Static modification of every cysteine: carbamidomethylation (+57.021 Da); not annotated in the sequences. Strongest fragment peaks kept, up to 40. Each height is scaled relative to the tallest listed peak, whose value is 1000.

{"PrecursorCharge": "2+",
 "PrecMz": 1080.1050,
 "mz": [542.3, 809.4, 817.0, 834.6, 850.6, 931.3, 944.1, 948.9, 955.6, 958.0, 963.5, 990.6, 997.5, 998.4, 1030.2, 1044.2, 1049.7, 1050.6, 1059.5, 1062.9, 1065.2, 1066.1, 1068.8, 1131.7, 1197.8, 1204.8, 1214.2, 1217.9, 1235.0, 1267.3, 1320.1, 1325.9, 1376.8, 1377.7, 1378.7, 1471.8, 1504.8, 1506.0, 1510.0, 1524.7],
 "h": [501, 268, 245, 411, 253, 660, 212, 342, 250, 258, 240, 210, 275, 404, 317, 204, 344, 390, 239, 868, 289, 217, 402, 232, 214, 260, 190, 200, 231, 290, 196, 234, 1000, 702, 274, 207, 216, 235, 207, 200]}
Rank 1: ALDLELKGDIEKCLTTIVK
Reliability: near certain, 99%
Modifications: only the fixed ones
Formula: C95H167N23O31S
Monoisotopic mass: 2158.1919 Da
Matched intensity: 41%
Bonds covered: 8 of 18
From protein: Annexin A1 (Anxa1, P10107)
Residues: 251-269
Observed mass: 2158.195 Da
Order taken from the database: A1-E5, G8-D9, C13-T15, T16-K19
Peak labels: b5 (542.3), y14 2+ (809.4), y7 (834.6), b15 2+ (850.6), b9 (955.6), b10-H2O (1050.6), b10 (1068.8), b11 (1197.8), y10 (1204.8), b12 (1325.9), y12 (1376.8), y12 M+1 (1377.7), y13 (1504.8), y13 M+1 (1506.0)

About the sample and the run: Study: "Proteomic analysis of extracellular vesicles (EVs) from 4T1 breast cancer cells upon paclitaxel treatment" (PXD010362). Source species: Mus musculus. The sample: strain: 4T1; material: extracellular vesicles; treatment: vehicle (cremophor); time: 72 h; medium: EV-depleted medium with 5% FBS. Source instrument: LTQ Orbitrap Elite. Low-resolution MS/MS; allow 0.5 m/z on fragment masses.